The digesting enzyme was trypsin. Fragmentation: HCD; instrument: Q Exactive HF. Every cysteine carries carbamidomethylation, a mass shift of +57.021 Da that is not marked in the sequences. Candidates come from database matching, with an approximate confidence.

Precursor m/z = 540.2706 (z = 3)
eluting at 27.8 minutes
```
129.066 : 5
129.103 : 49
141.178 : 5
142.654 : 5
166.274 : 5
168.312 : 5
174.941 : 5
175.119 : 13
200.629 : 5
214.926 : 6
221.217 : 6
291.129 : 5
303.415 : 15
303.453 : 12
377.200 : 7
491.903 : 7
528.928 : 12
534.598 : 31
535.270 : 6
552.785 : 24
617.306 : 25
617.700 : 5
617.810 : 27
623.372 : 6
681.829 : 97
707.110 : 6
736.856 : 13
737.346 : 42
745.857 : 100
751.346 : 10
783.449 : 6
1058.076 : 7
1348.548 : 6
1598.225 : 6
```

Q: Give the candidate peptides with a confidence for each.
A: KQEESVQRQEAMR (99%)

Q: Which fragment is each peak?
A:
  175.119 y1
  377.200 y3
  534.598 prec-NH3^3+
  552.785 y9^2+
  617.306 y10^2+
  617.810 y10^2+ 13C
  681.829 y11^2+
  736.856 y12-H2O^2+
  737.346 y12-NH3^2+
  745.857 y12^2+

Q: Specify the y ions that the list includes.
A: y1, y3, y9, y10, y11 and y12.